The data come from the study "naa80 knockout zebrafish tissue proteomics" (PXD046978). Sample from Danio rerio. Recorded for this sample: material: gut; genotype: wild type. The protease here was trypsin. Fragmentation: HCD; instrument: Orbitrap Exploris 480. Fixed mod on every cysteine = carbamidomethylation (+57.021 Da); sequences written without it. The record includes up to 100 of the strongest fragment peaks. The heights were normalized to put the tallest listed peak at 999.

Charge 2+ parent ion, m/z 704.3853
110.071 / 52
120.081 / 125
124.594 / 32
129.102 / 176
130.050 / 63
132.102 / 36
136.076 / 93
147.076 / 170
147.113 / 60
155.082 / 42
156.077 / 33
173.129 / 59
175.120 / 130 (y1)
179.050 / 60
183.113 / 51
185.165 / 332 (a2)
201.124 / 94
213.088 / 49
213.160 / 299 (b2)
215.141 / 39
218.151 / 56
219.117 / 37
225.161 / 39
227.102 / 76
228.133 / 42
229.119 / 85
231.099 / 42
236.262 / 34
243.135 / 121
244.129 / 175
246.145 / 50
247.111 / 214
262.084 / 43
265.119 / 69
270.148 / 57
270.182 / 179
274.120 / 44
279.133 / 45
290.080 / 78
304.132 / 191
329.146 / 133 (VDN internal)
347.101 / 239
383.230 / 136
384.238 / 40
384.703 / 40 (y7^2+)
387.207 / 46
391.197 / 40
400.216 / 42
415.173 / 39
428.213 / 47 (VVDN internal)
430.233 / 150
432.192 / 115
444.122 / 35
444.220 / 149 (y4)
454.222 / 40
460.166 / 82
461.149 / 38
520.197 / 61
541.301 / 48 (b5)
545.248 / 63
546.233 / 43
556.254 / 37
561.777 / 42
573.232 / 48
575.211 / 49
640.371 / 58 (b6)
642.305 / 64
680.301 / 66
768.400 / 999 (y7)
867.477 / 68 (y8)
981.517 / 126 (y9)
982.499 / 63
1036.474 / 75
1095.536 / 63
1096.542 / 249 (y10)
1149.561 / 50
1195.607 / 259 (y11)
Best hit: IVVDNVPQVGPDR
Confidence: 99%
Alternatives: none in contention
Elemental formula: C61H102N18O20
Calculated mass: 1406.7518 Da
Share of listed intensity explained: 39%
Bond coverage: 7 of 12
Organism: Danio rerio
Order taken from the database: I1-V2, P7-V9, G10-D12